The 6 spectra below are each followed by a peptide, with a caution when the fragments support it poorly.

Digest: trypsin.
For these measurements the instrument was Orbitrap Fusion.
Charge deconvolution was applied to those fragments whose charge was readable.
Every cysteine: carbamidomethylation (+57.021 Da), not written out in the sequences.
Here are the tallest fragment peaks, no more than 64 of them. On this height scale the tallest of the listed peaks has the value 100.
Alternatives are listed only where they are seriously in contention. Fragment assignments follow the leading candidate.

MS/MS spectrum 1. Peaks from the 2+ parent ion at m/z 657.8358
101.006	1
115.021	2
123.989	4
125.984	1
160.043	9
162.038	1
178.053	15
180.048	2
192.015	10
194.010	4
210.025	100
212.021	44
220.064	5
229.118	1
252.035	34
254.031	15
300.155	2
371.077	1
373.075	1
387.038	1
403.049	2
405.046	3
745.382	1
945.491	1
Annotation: 745.382 is y7+, 229.118 is b2+ +LD, 300.155 is b3+ +A
Rank 1: LDAAAQADLAAER, probability 90%

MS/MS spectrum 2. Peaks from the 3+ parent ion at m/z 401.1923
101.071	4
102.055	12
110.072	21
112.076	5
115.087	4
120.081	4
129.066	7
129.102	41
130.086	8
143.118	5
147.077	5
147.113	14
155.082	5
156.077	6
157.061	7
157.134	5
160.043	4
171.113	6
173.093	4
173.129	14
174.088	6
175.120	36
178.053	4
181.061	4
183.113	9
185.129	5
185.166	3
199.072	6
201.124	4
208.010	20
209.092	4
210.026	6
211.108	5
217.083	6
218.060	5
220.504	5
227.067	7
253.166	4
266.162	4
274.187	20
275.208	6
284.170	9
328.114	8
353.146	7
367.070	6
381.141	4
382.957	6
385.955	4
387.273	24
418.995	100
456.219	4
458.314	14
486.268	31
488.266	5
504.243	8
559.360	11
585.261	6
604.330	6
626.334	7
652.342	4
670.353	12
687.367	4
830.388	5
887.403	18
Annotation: 147.113 is y1+ +K, 284.170 is y2+ +H, 670.353 is y6+, 830.388 is y7+ +C, 887.403 is y8+ +G, 129.102 is y1-H2O+, 130.086 is y1-NH3+, 266.162 is y2-H2O+, 652.342 is y6-H2O+, 174.088 is a2+, 102.055 is imm. E, 110.072 is imm. H
Rank 1: NSLGCGSIEHK, probability 85%

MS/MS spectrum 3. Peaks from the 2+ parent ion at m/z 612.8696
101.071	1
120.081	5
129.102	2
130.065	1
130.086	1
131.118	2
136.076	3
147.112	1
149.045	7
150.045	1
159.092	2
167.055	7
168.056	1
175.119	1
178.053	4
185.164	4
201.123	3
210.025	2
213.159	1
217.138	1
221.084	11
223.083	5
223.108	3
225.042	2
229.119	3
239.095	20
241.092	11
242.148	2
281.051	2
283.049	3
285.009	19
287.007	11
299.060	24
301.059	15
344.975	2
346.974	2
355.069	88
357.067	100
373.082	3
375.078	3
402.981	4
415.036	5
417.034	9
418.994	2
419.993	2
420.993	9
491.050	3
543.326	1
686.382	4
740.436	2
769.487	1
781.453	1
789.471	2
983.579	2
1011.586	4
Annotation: 175.119 is y1+ +R, 543.326 is y5+, 769.487 is y7+ +LL, 983.579 is y9+ +DV, 242.148 is b2+ +LQ, 101.071 is imm. Q
Rank 1: LQDVLLLAPSR, probability 60%

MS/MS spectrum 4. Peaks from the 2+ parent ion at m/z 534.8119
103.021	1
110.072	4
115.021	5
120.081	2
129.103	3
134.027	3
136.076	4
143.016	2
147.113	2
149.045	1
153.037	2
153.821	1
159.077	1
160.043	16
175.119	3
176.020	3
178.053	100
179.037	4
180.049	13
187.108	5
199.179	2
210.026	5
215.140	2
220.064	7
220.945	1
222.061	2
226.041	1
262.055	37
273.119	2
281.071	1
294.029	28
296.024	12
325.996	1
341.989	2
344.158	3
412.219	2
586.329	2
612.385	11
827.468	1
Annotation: 175.119 is y1+ +R, 612.385 is y5+, 159.077 is b2+ +TG, 273.119 is b3+ +N, 344.158 is b4+ +A
Rank 1: TGNAIPLVQR, probability 90%

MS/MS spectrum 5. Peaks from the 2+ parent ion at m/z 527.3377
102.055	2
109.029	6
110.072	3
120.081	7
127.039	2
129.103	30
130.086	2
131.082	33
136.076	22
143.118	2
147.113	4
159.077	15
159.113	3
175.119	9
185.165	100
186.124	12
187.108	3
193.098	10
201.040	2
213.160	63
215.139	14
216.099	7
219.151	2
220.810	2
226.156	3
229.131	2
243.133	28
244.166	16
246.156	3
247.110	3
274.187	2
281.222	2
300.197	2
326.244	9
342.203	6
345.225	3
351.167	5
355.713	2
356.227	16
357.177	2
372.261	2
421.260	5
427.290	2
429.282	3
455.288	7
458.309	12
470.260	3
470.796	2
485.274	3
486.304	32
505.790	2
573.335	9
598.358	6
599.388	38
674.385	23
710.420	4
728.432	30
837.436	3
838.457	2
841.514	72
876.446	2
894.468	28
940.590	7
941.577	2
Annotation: 147.113 is y1+ +K, 244.166 is y2+ +P, 372.261 is y3+ +K, 429.282 is y4+ +G, 486.304 is y5+ +G, 599.388 is y6+ +L, 300.197 is y6++, 728.432 is y7+ +E, 841.514 is y8+ +L, 421.260 is y8++, 940.590 is y9+ +V, 470.796 is y9++, 213.160 is b2+ +IV, 326.244 is b3+ +L, 455.288 is b4+ +E, 129.103 is y1-H2O+, 130.086 is y1-NH3+, 226.156 is y2-H2O+, 710.420 is y7-H2O+, 355.713 is y7-H2O++, 185.165 is a2+, 427.290 is a4+, 186.124 is int. GK, 215.139 is int. LE-CO, 243.133 is int. LE, 342.203 is int. VLE, 357.177 is int. ELGG, 102.055 is imm. E
Rank 1: IVLELGGKPK, probability 99%

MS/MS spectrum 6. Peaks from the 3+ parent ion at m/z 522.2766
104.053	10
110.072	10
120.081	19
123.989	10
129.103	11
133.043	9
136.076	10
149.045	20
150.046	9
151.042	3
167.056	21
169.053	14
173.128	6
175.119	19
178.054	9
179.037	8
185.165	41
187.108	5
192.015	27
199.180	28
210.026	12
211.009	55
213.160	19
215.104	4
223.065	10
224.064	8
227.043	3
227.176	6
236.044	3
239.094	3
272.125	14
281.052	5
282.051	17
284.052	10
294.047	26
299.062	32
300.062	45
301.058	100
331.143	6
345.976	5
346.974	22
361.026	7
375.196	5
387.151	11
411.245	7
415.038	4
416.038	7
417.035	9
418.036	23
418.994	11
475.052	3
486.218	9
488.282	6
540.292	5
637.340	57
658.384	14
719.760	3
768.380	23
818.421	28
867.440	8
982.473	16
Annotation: 175.119 is y1+ +R, 411.245 is y3+ +VH, 540.292 is y4+ +E, 637.340 is y5+ +P, 768.380 is y6+ +M, 867.440 is y7+ +V, 982.473 is y8+ +D, 213.160 is b2+ +VL, 185.165 is a2+, 272.125 is int. VDG, 387.151 is int. DGVD, 104.053 is imm. M, 110.072 is imm. H
Rank 1: VLVDGVDVMPEVHR, probability 99%